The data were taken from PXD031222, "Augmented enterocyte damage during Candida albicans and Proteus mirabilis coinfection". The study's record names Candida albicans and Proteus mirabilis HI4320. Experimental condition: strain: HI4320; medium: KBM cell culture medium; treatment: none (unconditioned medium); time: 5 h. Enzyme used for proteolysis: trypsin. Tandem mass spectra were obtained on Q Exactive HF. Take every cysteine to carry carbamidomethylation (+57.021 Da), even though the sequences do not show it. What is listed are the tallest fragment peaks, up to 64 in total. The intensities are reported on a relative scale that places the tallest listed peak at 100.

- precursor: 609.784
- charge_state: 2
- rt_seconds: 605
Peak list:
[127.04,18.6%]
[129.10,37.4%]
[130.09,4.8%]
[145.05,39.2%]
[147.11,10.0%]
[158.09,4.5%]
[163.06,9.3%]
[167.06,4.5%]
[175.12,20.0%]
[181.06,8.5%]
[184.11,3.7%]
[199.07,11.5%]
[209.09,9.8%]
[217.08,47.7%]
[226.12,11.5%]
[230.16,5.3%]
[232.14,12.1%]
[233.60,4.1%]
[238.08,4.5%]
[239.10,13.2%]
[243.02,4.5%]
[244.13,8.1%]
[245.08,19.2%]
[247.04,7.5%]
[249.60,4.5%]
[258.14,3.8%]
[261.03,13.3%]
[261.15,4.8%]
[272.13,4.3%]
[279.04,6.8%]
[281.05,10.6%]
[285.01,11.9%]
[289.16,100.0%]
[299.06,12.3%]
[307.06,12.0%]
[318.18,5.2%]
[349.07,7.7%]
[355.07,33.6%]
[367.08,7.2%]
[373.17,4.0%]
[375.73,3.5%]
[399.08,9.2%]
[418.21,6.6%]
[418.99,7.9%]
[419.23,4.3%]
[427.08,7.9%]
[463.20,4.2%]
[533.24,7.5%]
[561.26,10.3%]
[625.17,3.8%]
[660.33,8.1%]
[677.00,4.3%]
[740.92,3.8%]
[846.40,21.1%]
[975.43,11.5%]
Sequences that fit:
- DKEGEVAAEDR	firm
Modifications: none
Elemental formula: C48H79N15O22
Monoisotopic mass: 1217.5524 Da
Explained intensity: 15%
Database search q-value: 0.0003
Source protein: Trigger factor (tig, B4EU52)
Protein positions: 153-163
Precursor neutral mass: 1217.553 Da
Order taken from the database: D1-K2, G4-E5, A7-D10
Labelled peaks:
  158.09 y1-NH3
  175.12 y1
  226.12 b2-H2O
  244.13 b2
  272.13 y2-H2O
  373.17 b3
  561.26 y5
  660.33 y6
  846.40 y8
  975.43 y9